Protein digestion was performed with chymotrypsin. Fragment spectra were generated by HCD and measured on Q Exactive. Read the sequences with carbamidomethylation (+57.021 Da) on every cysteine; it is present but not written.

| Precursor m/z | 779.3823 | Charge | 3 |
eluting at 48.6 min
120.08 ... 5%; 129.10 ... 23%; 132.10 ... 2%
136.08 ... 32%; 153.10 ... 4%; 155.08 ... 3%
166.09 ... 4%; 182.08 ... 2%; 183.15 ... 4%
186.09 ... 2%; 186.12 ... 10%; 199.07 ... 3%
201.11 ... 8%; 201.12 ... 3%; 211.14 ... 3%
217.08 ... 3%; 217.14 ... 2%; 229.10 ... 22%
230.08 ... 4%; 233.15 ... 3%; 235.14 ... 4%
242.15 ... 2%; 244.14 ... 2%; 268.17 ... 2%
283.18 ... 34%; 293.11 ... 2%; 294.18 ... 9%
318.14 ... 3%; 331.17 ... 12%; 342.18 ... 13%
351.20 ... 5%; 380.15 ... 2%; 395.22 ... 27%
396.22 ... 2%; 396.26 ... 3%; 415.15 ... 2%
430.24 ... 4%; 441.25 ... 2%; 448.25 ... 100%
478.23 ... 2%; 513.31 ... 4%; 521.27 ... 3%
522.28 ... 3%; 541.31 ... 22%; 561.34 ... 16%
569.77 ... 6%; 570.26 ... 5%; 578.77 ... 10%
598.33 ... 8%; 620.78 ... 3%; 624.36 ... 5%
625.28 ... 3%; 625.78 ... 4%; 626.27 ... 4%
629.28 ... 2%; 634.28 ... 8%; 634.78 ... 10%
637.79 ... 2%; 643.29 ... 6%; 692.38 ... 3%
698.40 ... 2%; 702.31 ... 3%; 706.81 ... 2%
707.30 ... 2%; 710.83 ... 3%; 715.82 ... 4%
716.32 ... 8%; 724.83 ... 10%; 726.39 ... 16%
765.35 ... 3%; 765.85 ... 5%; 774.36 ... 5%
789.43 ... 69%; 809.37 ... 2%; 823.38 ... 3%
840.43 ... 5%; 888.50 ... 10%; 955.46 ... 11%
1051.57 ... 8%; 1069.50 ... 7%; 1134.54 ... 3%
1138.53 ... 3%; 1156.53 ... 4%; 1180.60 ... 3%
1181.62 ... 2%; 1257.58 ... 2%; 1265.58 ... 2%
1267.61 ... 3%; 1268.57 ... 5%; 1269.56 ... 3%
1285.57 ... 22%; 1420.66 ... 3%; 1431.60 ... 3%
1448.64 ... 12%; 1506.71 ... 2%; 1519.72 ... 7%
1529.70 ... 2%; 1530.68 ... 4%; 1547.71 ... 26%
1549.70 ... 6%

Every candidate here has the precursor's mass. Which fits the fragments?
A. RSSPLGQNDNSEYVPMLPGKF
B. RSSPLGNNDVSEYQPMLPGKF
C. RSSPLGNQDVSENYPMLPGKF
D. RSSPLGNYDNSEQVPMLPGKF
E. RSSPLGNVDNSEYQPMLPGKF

Answer: A
How many b and y ions does each candidate match? 28 for A, 14 for B, 17 for C, 17 for D and 14 for E.

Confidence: 0.99
Fragment matches: immonium F 120.08, immonium Y 136.08, int. PG 155.08, y1 166.09, int. PL-CO 183.15, int. GQ 186.09, int. GK 186.12, int. SE-H2O 199.07, int. PM-CO 201.11, int. PL 211.14, int. SE 217.08, int. PM 229.10, int. ND 230.08, b2 244.14, int. PLG 268.17, int. PGK 283.18, int. EY 293.11, y2 294.18, b3 331.17, int. PML 342.18, y3 351.20, int. SEY 380.15, y7++ 395.22, int. LPGK 396.26, int. GQND 415.15, y4-H2O 430.24, y4 448.25, b9++ 478.23, a5 513.31, b5 541.31, y5 561.34, b11-H2O++ 569.77, b11-NH3++ 570.26, b11++ 578.77, b6 598.33, int. PMLPGK 624.36, b12-H2O++ 634.28, b12-NH3++ 634.78, b12++ 643.29, y6 692.38, b13-H2O++ 715.82, b13-NH3++ 716.32, b13++ 724.83, b7 726.39, b14-H2O++ 765.35, b14-NH3++ 765.85, b14++ 774.36, y7 789.43, b8 840.43, y8 888.50, b9 955.46, y9 1051.57, b10 1069.50, b11-H2O 1138.53, b11 1156.53, y10 1180.60, a12 1257.58, b12 1285.57, b13-NH3 1431.60, b13 1448.64, a14 1519.72, b14-H2O 1529.70, b14-NH3 1530.68, b14 1547.71